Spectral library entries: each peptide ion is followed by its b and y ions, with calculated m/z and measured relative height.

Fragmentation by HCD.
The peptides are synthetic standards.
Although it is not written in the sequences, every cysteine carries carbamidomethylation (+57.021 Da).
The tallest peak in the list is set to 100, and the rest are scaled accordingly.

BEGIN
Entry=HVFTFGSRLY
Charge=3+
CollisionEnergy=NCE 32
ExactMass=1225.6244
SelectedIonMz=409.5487
|n|Mass|abundance|assignment|
|:---|:---|:---|:---|
|1|182.0812|41|y1+|
|2|237.1346|51|b2+|
|3|384.2030|20|b3+|
|4|451.2664|11|y3+|
|5|485.2507|19|b4+|
|6|538.2984|17|y4+|
|7|595.3198|100|y5+|
|8|742.3882|14|y6+|
END

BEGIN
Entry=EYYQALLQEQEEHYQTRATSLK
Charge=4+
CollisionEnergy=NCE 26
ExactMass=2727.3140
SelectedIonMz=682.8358
|n|Mass|abundance|assignment|
|:---|:---|:---|:---|
|1|147.1128|6|y1+|
|2|293.1132|19|b2+|
|3|488.2477|2|y12+++|
|4|534.2958|3|y9++|
|5|573.9481|5|y14+++|
|6|602.8253|5|y10++|
|7|616.6343|24|y15+++|
|8|654.3290|82|y16+++|
|9|667.3466|6|y11++|
|10|692.0236|59|y17+++|
|11|715.7027|100|y18+++|
|12|731.8679|12|y12++|
|13|758.3889|23|y19+++|
|14|768.3563|2|b6+|
|15|795.8972|18|y13++|
|16|812.7433|27|y20+++|
|17|860.4185|45|y14++|
|18|861.4101|16|b21+++|
|19|881.4404|2|b7+|
|20|924.4478|45|y15++|
|21|980.9898|34|y16++|
|22|1009.4989|2|b8+|
|23|1037.5319|13|y17++|
|24|1073.0504|23|y18++|
END

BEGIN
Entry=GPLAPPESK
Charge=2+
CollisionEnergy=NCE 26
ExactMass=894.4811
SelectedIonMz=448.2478
|n|Mass|abundance|assignment|
|:---|:---|:---|:---|
|1|147.1128|1|y1+|
|2|155.0815|25|b2+|
|3|234.1448|4|y2+|
|4|268.1656|24|b3+|
|5|279.1501|3|y5++|
|6|314.6687|1|y6++|
|7|339.2027|18|b4+|
|8|363.1874|1|y3+|
|9|371.2107|1|y7++|
|10|419.7371|5|y8++|
|11|436.2554|1|b5+|
|12|460.2402|7|y4+|
|13|533.3082|1|b6+|
|14|557.2930|100|y5+|
|15|628.3301|39|y6+|
|16|662.3508|1|b7+|
|17|741.4141|19|y7+|
|18|749.3828|1|b8+|
END

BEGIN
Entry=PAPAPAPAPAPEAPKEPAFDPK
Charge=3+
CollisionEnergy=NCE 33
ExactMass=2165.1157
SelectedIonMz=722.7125
|n|Mass|abundance|assignment|
|:---|:---|:---|:---|
|1|147.1128|8|y1+|
|2|169.0972|83|b2+|
|3|244.1656|100|y2+|
|4|266.1499|29|b3+|
|5|337.1870|65|b4+|
|6|359.1925|3|y3+|
|7|434.2398|4|b5+|
|8|505.2769|17|b6+|
|9|514.7742|2|y9++|
|10|550.2928|3|y10++|
|11|577.2980|1|y5+|
|12|602.3297|1|b7+|
|13|663.3405|15|y12++|
|14|673.3668|8|b8+|
|15|674.3508|13|y6+|
|16|698.8590|3|y13++|
|17|746.8934|1|b16++|
|18|747.3854|30|y14++|
|19|782.9039|4|y15++|
|20|803.3934|4|y7+|
|21|830.9383|1|b18++|
|22|831.4303|27|y16++|
|23|841.4567|3|b10+|
|24|866.9489|5|y17++|
|25|915.4753|12|y18++|
|26|931.4883|1|y8+|
|27|950.9938|3|y19++|
|28|961.9860|1|b20++|
|29|999.5202|2|y20++|
|30|1028.5411|8|y9+|
|31|1067.5520|1|b12+|
|32|1099.5782|2|y10+|
|33|1138.5891|2|b13+|
|34|1228.6208|1|y11+|
|35|1325.6736|8|y12+|
|36|1396.7107|1|y13+|
|37|1493.7634|5|y14+|
|38|1564.8005|1|y15+|
|39|1661.8534|1|y16+|
END

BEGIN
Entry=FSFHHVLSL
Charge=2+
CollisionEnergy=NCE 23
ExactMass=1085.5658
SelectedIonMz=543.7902
|n|Mass|abundance|assignment|
|:---|:---|:---|:---|
|1|110.0706|1|imm. H|
|2|132.1019|11|y1+|
|3|219.1339|91|y2+|
|4|235.1077|9|b2+|
|5|332.2180|14|y3+|
|6|378.1848|18|b6++|
|7|426.7400|12|y7++|
|8|431.2864|2|y4+|
|9|434.7269|69|b7++|
|10|470.2560|11|y8++|
|11|478.2429|100|b8++|
|12|519.2350|7|b4+|
|13|568.3453|7|y5+|
|14|656.2939|15|b5+|
|15|705.4042|9|y6+|
|16|755.3624|51|b6+|
|17|852.4727|15|y7+|
|18|868.4464|86|b7+|
|19|939.5047|8|y8+|
|20|955.4785|9|b8+|
END

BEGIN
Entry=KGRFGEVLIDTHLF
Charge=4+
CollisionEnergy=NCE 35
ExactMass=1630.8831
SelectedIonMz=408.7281
|n|Mass|abundance|assignment|
|:---|:---|:---|:---|
|1|166.0863|19|y1+|
|2|186.1237|1|b2+|
|3|259.1421|1|y4++|
|4|273.6610|2|b5++|
|5|279.1703|3|y2+|
|6|338.1823|42|b6++|
|7|342.2248|2|b3+|
|8|373.1976|2|y6++|
|9|387.7165|100|b7++|
|10|416.2292|16|y3+|
|11|444.2585|54|b8++|
|12|489.2932|1|b4+|
|13|500.8005|1|b9++|
|14|517.2769|12|y4+|
|15|546.3147|3|b5+|
|16|632.3038|33|y5+|
|17|675.3573|36|b6+|
|18|677.3673|3|b12++|
|19|745.3879|7|y6+|
|20|774.4257|29|b7+|
|21|887.5098|2|b8+|
END

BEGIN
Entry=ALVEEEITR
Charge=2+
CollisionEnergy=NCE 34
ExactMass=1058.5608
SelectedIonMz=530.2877
|n|Mass|abundance|assignment|
|:---|:---|:---|:---|
|1|175.1190|8|y1+|
|2|185.1284|57|b2+|
|3|276.1666|8|y2+|
|4|284.1969|6|b3+|
|5|389.2507|11|y3+|
|6|413.2395|1|b4+|
|7|438.2271|2|y7++|
|8|518.2933|18|y4+|
|9|647.3359|55|y5+|
|10|776.3785|100|y6+|
|11|875.4469|92|y7+|
|12|988.5309|2|y8+|
END

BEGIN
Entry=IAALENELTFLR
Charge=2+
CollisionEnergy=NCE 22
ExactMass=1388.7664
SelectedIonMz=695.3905
|n|Mass|abundance|assignment|
|:---|:---|:---|:---|
|1|175.1190|20|y1+|
|2|185.1284|59|b2+|
|3|256.1656|78|b3+|
|4|288.2030|22|y2+|
|5|369.2496|33|b4+|
|6|435.2714|37|y3+|
|7|498.2922|25|b5+|
|8|511.2693|5|y8++|
|9|536.3191|46|y4+|
|10|567.8113|14|y9++|
|11|603.3299|58|y10++|
|12|612.3351|9|b6+|
|13|638.8484|21|y11++|
|14|649.4032|46|y5+|
|15|741.3777|18|b7+|
|16|778.4457|24|y6+|
|17|854.4618|12|b8+|
|18|892.4887|73|y7+|
|19|955.5095|6|b9+|
|20|1021.5313|100|y8+|
|21|1102.5779|4|b10+|
|22|1134.6154|41|y9+|
|23|1205.6525|44|y10+|
|24|1215.6620|5|b11+|
|25|1276.6896|10|y11+|
END

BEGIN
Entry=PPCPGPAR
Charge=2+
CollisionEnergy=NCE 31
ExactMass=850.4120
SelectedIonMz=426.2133
|n|Mass|abundance|assignment|
|:---|:---|:---|:---|
|1|175.1190|13|y1+|
|2|195.1128|4|b2+|
|3|249.1452|6|y5++|
|4|329.1605|12|y6++|
|5|343.2088|4|y3+|
|6|355.1435|7|b3+|
|7|377.6869|27|y7++|
|8|400.2303|10|y4+|
|9|497.2831|100|y5+|
|10|509.2177|2|b5+|
|11|657.3137|23|y6+|
|12|677.3076|1|b7+|
|13|754.3665|49|y7+|
END

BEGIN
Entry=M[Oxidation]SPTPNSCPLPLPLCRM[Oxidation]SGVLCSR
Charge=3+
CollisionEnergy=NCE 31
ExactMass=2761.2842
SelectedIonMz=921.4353
|n|Mass|abundance|assignment|
|:---|:---|:---|:---|
|1|175.1190|9|y1+|
|2|235.0747|54|b2+|
|3|332.1275|7|b3+|
|4|433.1751|23|b4+|
|5|726.3494|10|y12++|
|6|778.3876|11|y7+|
|7|831.4178|44|y14++|
|8|936.4863|100|y16++|
|9|1016.5016|22|y17++|
|10|1060.0176|28|y18++|
|11|1165.5654|74|y20++|
END

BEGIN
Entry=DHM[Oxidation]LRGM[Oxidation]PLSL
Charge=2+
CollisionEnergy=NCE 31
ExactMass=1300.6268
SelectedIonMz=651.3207
|n|Mass|abundance|assignment|
|:---|:---|:---|:---|
|1|110.0706|4|imm. H|
|2|132.1019|7|y1+|
|3|219.1339|23|y2+|
|4|253.0931|61|b2+|
|5|332.2180|2|y3+|
|6|363.6712|2|b6++|
|7|400.1285|11|b3+|
|8|429.2708|18|y4+|
|9|437.1889|100|b7++|
|10|485.7153|28|b8++|
|11|513.2126|3|b4+|
|12|542.2573|30|b9++|
|13|585.7734|19|b10++|
|14|593.8072|6|y10++|
|15|669.3137|4|b5+|
|16|726.3351|3|b6+|
|17|789.4287|5|y7+|
|18|873.3705|46|b7+|
|19|902.5128|8|y8+|
|20|1049.5482|12|y9+|
|21|1083.5074|5|b9+|
END

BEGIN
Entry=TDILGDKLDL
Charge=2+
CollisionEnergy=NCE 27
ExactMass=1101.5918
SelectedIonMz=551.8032
|n|Mass|abundance|assignment|
|:---|:---|:---|:---|
|1|132.1019|10|y1+|
|2|217.0819|45|b2+|
|3|247.1288|10|y2+|
|4|302.1711|8|y5++|
|5|330.1660|67|b3+|
|6|360.2129|1|y3+|
|7|387.2238|1|y7++|
|8|443.2500|11|b4+|
|9|443.7658|9|y8++|
|10|486.2558|4|b9++|
|11|488.3079|5|y4+|
|12|500.2715|1|b5+|
|13|501.2793|1|y9++|
|14|603.3348|7|y5+|
|15|615.2985|1|b6+|
|16|660.3563|100|y6+|
|17|743.3934|2|b7+|
|18|773.4404|79|y7+|
|19|856.4775|9|b8+|
|20|886.5244|25|y8+|
|21|971.5044|16|b9+|
|22|1001.5513|3|y9+|
END

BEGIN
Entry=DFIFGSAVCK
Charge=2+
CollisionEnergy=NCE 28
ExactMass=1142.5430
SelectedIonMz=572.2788
|n|Mass|abundance|assignment|
|:---|:---|:---|:---|
|1|147.1128|2|y1+|
|2|263.1026|68|b2+|
|3|307.1435|15|y2+|
|4|376.1867|21|b3+|
|5|384.6891|2|y7++|
|6|406.2119|5|y3+|
|7|441.2311|6|y8++|
|8|477.2490|3|y4+|
|9|514.7653|1|y9++|
|10|523.2551|1|b4+|
|11|564.2810|7|y5+|
|12|580.2766|1|b5+|
|13|621.3025|53|y6+|
|14|667.3086|1|b6+|
|15|738.3457|1|b7+|
|16|768.3709|100|y7+|
|17|837.4141|1|b8+|
|18|881.4550|26|y8+|
|19|997.4448|1|b9+|
END